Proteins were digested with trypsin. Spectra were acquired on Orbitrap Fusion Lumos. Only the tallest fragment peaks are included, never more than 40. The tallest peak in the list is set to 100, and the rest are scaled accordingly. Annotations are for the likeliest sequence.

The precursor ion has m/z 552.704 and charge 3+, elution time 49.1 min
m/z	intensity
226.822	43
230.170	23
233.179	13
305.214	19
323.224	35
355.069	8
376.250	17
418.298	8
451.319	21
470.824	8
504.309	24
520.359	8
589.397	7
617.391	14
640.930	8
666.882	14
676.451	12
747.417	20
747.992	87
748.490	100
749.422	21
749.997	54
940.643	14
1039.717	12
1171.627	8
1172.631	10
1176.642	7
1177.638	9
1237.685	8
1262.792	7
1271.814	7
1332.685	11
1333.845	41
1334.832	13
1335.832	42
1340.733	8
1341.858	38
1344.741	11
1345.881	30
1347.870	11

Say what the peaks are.
305.214 [tag ion] | 376.250 [b1] | 451.319 [y1] | 470.824 [y3^2+] | 504.309 [b2] | 520.359 [y4^2+] | 589.397 [a3] | 617.391 [b3] | 640.930 [y6^2+] | 940.643 [y3] | 1039.717 [y4]

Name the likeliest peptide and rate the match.
(tmtpro)-AQIVGK(tmtpro)K(tmtpro)
Certainty: high, 98%

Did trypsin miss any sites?
1, C-terminal to K6.

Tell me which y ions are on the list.
y1, y3, y4 and y6.

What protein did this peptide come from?
Aminomethyltransferase (gcvT, Q6MQ03), residues 268 to 274.